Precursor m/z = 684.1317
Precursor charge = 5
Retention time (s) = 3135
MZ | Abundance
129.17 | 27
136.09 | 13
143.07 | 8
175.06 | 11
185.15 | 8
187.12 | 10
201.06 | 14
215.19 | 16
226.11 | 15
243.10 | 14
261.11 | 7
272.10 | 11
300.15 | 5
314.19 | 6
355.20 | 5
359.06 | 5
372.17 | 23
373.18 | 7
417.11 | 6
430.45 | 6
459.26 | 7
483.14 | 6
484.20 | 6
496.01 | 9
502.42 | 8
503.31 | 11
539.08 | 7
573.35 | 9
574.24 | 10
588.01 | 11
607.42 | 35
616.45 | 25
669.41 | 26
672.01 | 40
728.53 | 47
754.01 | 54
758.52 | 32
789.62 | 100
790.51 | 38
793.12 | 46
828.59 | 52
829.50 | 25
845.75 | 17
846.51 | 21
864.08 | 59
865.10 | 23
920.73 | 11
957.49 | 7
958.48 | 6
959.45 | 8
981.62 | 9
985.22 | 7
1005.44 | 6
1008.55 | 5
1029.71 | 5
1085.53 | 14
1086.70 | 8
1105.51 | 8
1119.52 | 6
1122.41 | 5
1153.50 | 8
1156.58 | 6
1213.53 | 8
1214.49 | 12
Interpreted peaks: y3 = 372.17; y6 = 758.52; y8 = 957.49; y10 = 1085.53; y11 = 1156.58; y12 = 1213.53; y12 2+ = 607.42; y13 2+ = 672.01; y14 2+ = 728.53; y15 2+ = 793.12; y16 2+ = 828.59; y17 2+ = 864.08; y18 2+ = 920.73; b2 = 243.10; b4 = 459.26; b5 = 574.24; b9 = 1005.44; b9 2+ = 503.31; b14 2+ = 754.01; b15 2+ = 789.62; b16 2+ = 845.75; b17 3+ = 588.01; b19 2+ = 981.62; y3-NH3 = 355.20; y4-H2O = 483.14; b2-NH3 = 226.11; a2 = 215.19; y1-H2O or y2-H2O 2+ = 129.17; y3 M+1 = 373.18; y10 M+1 = 1086.70
Plausible peptides:
1. NKSEDSTKDDTDLGALAAEIEGAGAAKEQEPQK: 0.99
Modifications: none | Monoisotopic mass: 3415.6227 Da | Precursor mass error: -0.2 ppm | Share of listed intensity explained: 65% | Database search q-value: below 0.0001 | Source protein: Eukaryotic translation initiation factor 5B (Eif5b, Q05D44) | Protein positions: 7-39 | Organism: Mus musculus | Neutral mass: 3415.622 Da | Order not shown by the fragments: N1-K2, S3-E4, S6-D9, D10-G14, G24-A25, A26-K27, E28-E30, P31-K33

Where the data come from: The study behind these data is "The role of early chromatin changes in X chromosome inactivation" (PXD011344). The sample analysed here came from Mus musculus. Recorded for this sample: strain: TX1072 female embryonic stem cell line or derived clone; material: embryonic stem cell nuclear extract; extract: anti-FLAG immunoprecipitation, on-bead digest. Enzyme used for proteolysis: trypsin. Mass spectrometer Orbitrap Fusion, fragmentation HCD. Low-resolution MS/MS; allow 0.5 m/z on fragment masses.